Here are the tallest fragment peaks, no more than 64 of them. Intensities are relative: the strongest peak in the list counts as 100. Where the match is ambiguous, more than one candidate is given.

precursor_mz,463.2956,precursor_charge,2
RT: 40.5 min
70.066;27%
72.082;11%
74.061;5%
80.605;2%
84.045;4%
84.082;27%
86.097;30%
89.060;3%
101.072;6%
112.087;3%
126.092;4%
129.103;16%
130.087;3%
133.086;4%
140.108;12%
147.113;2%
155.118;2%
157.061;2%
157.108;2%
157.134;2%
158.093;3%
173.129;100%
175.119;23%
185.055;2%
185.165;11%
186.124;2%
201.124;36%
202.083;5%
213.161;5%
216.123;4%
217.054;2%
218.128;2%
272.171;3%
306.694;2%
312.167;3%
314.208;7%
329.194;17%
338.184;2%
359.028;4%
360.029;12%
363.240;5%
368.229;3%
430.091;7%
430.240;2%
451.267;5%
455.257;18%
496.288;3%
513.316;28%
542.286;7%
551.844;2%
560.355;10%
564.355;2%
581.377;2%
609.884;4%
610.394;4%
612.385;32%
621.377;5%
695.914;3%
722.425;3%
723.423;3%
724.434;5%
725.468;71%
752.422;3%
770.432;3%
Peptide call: TVIVK[Propionyl]GPR (90%)
Explained intensity: 66% | Protein: Large ribosomal subunit protein uL6 (RPL9, P32969) | Protein positions: 24-31 | Species: Homo sapiens | Residues the ladder does not order: T1-V2
Annotated peaks:
70.066;27% [imm. P]
72.082;11% [imm. V]
74.061;5% [a1]
80.605;2% [?]
84.045;4% [?]
84.082;27% [?]
86.097;30% [imm. L/I]
89.060;3% [?]
101.072;6% [?]
112.087;3% [imm. R-17]
126.092;4% [?]
129.103;16% [?]
130.087;3% [?]
133.086;4% [?]
140.108;12% [?]
147.113;2% [?]
155.118;2% [?]
157.061;2% [?]
157.108;2% [y1-18]
157.134;2% [?]
158.093;3% [y1-17]
173.129;100% [a2]
175.119;23% [y1]
185.055;2% [?]
185.165;11% [int. VI-28]
186.124;2% [?]
201.124;36% [b2]
202.083;5% [?]
213.161;5% [int. VI]
216.123;4% [?]
217.054;2% [?]
218.128;2% [?]
272.171;3% [y2]
306.694;2% [y5^2]
312.167;3% [y3-17]
314.208;7% [b3]
329.194;17% [y3]
338.184;2% [?]
359.028;4% [?]
360.029;12% [?]
363.240;5% [y6^2]
368.229;3% [?]
430.091;7% [?]
430.240;2% [?]
451.267;5% [?]
455.257;18% [?]
496.288;3% [y4-17]
513.316;28% [y4]
542.286;7% [?]
551.844;2% [?]
560.355;10% [?]
564.355;2% [?]
581.377;2% [?]
609.884;4% [?]
610.394;4% [?]
612.385;32% [y5]
621.377;5% [?]
695.914;3% [?]
722.425;3% [?]
723.423;3% [?]
724.434;5% [?]
725.468;71% [y6]
752.422;3% [?]
770.432;3% [?]

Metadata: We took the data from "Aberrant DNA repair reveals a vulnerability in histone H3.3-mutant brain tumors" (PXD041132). The sample under study is from Homo sapiens. Sample conditions: strain: U2OS; material: cells (histone gel bands from total extract). Digestion: trypsin. Instrument used: Q Exactive HF. Fragmentation used: HCD.